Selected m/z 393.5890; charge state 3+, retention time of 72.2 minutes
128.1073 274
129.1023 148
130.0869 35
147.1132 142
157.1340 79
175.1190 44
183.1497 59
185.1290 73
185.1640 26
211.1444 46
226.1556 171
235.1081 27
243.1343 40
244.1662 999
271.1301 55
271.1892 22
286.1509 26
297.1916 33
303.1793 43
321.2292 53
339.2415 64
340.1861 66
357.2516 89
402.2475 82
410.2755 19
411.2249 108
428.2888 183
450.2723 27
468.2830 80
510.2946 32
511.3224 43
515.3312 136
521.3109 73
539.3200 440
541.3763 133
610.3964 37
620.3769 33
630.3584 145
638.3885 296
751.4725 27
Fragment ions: y1 +K (147.1132), y2 +P (244.1662), y3 +I (357.2516), y4 +A (428.2888), y5 +L (541.3763), y5++ (271.1892), b2 +KP (226.1556), b3 +I (339.2415), b4 +E (468.2830), b5 +A (539.3200), b6 +V (638.3885), b7 +L (751.4725), y1-H2O (129.1023), y1-NH3 (130.0869), y4-H2O (410.2755), b3-H2O (321.2292), b4-H2O (450.2723), b5-H2O (521.3109), b6-H2O (620.3769), a5 (511.3224), a6 (610.3964), LA-CO internal (157.1340), PI-CO internal (183.1497), LA internal (185.1290), PI internal (211.1444), IE internal (243.1343), PIE internal (340.1861), PIEA internal (411.2249), PIEAV internal (510.2946)
Potential peptides:
#1 KPIEAVLAIPK (confidence 99%)
PTMs: none
Chemical formula: C56H99N13O14
Precursor mass error: +1.5 ppm
Bonds covered: 9 of 10
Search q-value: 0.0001
Species: Bombyx mori
Neutral mass: 1177.745 Da

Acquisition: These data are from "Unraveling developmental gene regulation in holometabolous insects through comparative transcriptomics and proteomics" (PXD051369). The material is from Bombyx mori. Proteins were proteolysed with trypsin. Acquisition details: instrument Orbitrap Exploris 480, fragmentation HCD.